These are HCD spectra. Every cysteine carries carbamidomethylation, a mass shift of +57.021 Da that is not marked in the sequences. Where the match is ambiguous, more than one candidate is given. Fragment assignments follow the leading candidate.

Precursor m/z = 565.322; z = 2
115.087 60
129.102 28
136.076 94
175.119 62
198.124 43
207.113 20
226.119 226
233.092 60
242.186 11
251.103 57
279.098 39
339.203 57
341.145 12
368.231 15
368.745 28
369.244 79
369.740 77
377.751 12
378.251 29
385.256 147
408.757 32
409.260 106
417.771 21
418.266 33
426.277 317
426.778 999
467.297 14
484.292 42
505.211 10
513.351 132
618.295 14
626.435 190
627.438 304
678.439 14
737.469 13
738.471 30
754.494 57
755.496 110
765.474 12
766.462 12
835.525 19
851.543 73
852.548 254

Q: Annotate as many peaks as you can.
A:
m/z 175.119: y1
m/z 385.256: y3
m/z 513.351: y4
m/z 626.435: y5
m/z 754.494: y6
m/z 377.751: y6++
m/z 851.543: y7
m/z 426.277: y7++
m/z 279.098: b2
m/z 368.231: y3-NH3
m/z 737.469: y6-NH3
m/z 251.103: a2
m/z 339.203: int. PQL
m/z 341.145: int. DPQ
m/z 467.297: int. PQLK
m/z 136.076: immonium Y

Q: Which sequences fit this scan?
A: YDPQLKPLR (near certain, 99%)

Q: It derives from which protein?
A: Carbonic anhydrase 5A, mitochondrial (CA5A, P35218), residues 76 to 84.